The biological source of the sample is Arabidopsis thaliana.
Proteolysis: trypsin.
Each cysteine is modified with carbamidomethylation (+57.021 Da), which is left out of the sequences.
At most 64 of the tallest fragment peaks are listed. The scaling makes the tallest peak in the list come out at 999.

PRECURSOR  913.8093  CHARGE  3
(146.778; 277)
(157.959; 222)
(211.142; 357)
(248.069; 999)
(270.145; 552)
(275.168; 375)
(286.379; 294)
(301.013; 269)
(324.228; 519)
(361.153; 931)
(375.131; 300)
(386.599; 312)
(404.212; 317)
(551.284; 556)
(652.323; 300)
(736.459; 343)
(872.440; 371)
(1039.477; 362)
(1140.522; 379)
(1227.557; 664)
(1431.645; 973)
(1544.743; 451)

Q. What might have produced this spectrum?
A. SCLVGLLEPLLIGFSTMQQTFEQK
Estimated confidence: 0.99

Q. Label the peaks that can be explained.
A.
ion	m/z
int PL	211.142
b2	248.069
y2	275.168
b3	361.153
y3	404.212
y4	551.284
y5	652.323
b8	872.440
y8	1039.477
y9	1140.522
y10	1227.557
y12	1431.645
y13	1544.743

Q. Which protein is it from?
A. Transducin/WD40 repeat-like superfamily protein (TWD40-1, F4J0P2), residues 803 to 826 (other genes whose proteins hold it: 5).